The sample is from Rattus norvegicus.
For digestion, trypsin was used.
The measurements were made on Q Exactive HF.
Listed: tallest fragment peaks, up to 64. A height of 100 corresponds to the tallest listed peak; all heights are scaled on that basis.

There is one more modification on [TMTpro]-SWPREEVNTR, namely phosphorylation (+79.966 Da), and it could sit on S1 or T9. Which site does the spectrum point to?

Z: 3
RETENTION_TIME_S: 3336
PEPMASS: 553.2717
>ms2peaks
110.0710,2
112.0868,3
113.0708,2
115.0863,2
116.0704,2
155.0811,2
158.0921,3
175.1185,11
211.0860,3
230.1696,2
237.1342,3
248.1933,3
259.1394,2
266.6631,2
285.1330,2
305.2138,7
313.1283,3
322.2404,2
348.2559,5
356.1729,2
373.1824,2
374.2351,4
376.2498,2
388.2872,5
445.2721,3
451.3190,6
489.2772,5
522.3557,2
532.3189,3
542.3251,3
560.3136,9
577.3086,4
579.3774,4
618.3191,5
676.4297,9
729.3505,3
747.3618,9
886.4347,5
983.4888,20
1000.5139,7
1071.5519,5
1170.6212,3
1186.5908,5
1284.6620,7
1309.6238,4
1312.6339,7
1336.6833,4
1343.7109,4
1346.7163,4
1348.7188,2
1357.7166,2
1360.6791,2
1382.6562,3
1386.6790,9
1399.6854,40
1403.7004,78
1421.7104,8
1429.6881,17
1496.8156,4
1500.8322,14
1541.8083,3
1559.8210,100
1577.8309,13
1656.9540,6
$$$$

When tested against y6 at 747.3618, y8 at 1000.5139 and y9 at 1186.5908, the placement at S1 holds and the placement at T9 does not. Position of the modification: S1. Written out: [TMTpro]-S[Phospho]WPREEVNTR.

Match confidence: secure
Fragment assignments:
175.1185 → y1
489.2772 → y4
618.3191 → y5
747.3618 → y6
1000.5139 → y8
1186.5908 → y9
158.0921 → y1-NH3
259.1394 → y2-NH3
373.1824 → y3-NH3
729.3505 → y6-H2O
886.4347 → y7-NH3
983.4888 → y8-NH3
560.3136 → b2-H3PO4
1071.5519 → b6-H3PO4
1170.6212 → b7-H3PO4
1284.6620 → b8-H3PO4
112.0868 → imm(R-NH3)
305.2138 → whole tag